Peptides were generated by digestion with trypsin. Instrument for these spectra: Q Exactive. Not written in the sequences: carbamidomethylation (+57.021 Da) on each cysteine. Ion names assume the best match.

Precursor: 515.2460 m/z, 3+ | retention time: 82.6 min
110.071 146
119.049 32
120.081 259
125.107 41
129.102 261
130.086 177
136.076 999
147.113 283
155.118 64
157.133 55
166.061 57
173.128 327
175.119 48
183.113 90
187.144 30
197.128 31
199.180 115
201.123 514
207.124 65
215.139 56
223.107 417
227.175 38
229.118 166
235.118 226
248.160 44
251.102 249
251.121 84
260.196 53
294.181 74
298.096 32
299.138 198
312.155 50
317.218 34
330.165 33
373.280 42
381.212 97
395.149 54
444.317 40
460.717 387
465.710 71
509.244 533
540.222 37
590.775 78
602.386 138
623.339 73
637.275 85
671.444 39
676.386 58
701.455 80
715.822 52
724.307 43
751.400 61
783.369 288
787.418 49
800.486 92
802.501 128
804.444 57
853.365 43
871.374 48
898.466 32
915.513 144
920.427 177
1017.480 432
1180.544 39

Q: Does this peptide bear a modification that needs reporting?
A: Nope.

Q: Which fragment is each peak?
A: y1 +K at 147.113, y2 +F at 294.181, y3 +S at 381.212, y5 +LE at 623.339, y6 +C at 783.369, y7 +H at 920.427, y7^2+ at 460.717, y8 +P at 1017.480, y8^2+ at 509.244, y9 +Y at 1180.544, y9^2+ at 590.775, y11^2+ +SY at 715.822, b2 +LS at 201.123, y1-18 at 129.102, y1-17 at 130.086, b2-18 at 183.113, a2 at 173.128, int(PH-28) at 207.124, int(SY-28) at 223.107, int(PH) at 235.118, int(SY) at 251.102, int(HC) at 298.096, int(PHC) at 395.149, int(HCLE) at 540.222, int(PHCLE) at 637.275, int(PHCLES) at 724.307, immonium H at 110.071, immonium F at 120.081, immonium Y at 136.076

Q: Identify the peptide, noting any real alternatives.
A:
1. LSYYPHCLESFK (0.99)
Further peaks fit a co-eluting peptide: DLTVATIAVK [z=2] - b2 at 229.118, y3 at 317.218, b3 at 330.165, y6 at 602.386, y7 at 701.455, y8 at 802.501